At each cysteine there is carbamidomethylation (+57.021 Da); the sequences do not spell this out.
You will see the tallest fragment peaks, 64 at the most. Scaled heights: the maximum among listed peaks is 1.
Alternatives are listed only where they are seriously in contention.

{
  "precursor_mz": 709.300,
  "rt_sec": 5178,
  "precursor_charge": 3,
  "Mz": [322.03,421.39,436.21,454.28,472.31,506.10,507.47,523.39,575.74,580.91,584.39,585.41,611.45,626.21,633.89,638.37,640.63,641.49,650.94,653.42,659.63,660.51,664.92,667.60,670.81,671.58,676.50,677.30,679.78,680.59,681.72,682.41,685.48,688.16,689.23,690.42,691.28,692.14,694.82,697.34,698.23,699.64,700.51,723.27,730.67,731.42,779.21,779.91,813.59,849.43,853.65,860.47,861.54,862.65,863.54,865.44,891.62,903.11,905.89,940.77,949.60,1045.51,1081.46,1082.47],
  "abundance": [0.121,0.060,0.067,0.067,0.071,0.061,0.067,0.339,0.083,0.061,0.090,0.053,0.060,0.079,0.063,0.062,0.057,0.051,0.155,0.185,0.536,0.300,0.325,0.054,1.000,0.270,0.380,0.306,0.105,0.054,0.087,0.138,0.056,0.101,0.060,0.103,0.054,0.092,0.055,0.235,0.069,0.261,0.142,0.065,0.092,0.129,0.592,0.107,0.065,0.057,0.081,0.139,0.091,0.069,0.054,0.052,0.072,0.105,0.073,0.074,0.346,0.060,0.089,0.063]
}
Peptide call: DLSSS[+79.9663]PPGPYGQEM[+15.9949]YVFR
Chance of being right: 80%
Not ruled out: DLSS[+79.9663]SPPGPYGQEM[+15.9949]YVFR (10%); DLS[+79.9663]SSPPGPYGQEM[+15.9949]YVFR (5%)
Positional isomers that this scan does not fully resolve.
Source protein: 5'-AMP-activated protein kinase subunit beta-2 (Prkab2, Q6PAM0); Species: Mus musculus
Fragment matches (top candidate): y2 at 322.03, y3 at 421.39, b5-H3PO4 at 472.31, y8++ at 523.39, y4 at 584.39, b12++ at 633.89, y10++ at 653.42, precursor-H3PO4+++ at 676.50, y11++ at 681.72, y12++ at 730.67, y5 at 731.42, y13++ at 779.21, y14-H3PO4++ at 813.59, b15++ or y14-H2O++ at 853.65, y6 at 860.47, y6 isotope at 861.54, b16++ at 903.11, y15++ at 905.89, y16++ at 949.60, y8 at 1045.51, b10 at 1081.46, b10 isotope at 1082.47

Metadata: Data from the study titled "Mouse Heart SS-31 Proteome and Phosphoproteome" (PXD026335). The sample was prepared from Mus musculus. Experimental condition: material: heart; extract: phosphopeptide enrichment (Fe-IMAC); method: LTQ Orbitrap Velos, CID ion trap MS/MS. The proteins had been digested by trypsin. Fragment ions were generated by CID. MS2 resolution: low (0.5 m/z tolerance).